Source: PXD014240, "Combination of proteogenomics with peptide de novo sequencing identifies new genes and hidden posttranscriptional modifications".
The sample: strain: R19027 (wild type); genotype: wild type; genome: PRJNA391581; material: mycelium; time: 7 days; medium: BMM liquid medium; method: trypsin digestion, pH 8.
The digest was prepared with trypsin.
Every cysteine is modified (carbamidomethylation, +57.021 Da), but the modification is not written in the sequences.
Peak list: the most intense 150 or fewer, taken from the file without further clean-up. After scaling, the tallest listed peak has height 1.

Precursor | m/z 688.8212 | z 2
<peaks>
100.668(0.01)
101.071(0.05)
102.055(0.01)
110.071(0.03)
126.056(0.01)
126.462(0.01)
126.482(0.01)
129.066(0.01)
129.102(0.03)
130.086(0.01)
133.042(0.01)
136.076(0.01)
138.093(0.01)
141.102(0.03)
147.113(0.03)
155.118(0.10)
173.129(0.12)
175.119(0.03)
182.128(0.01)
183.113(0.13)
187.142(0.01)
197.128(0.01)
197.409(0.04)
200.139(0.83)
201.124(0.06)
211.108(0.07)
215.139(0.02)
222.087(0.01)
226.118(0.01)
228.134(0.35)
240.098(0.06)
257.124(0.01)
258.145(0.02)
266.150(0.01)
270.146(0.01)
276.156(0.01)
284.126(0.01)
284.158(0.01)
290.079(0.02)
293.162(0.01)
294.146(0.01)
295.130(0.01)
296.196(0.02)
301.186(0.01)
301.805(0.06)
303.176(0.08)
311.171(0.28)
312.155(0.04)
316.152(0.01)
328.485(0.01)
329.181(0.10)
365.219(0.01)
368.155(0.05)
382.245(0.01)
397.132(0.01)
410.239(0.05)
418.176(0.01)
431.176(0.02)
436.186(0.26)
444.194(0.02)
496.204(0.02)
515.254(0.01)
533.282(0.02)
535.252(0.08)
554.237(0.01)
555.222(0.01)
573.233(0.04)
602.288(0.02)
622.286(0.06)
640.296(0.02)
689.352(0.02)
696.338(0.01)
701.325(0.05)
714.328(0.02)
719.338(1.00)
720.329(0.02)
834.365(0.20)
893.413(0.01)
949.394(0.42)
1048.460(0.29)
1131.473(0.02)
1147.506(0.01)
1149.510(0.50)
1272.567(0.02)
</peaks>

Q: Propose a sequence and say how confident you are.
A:
  NLTVDDPSVCEK (0.99)

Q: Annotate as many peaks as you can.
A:
- y1, 147.113
- y2, 276.156
- y3, 436.186
- y4, 535.252
- y5, 622.286
- y6, 719.338
- y7, 834.365
- y8, 949.394
- y9, 1048.460
- y10, 1149.510
- b2, 228.134
- b3, 329.181
- y1-H2O, 129.102
- y1-NH3, 130.086
- y2-H2O, 258.145
- y3-H2O, 418.176
- y6-H2O, 701.325
- b2-NH3, 211.108
- b3-H2O, 311.171
- b3-NH3, 312.155
- b4-H2O, 410.239
- b6-H2O, 640.296
- a2, 200.139
- a3, 301.186
- internal TV-CO, 173.129
- internal TV-H2O, 183.113
- internal LT-CO, 187.142
- internal LT-H2O, 197.128
- internal TV, 201.124
- internal LT, 215.139
- internal PSV-H2O, 266.150
- internal PSV, 284.158
- internal CE, 290.079
- internal TVD, 316.152
- internal TVDD, 431.176
- internal PSVCE, 573.233
- Imm-E, 102.055
- Imm-C(cam), 133.042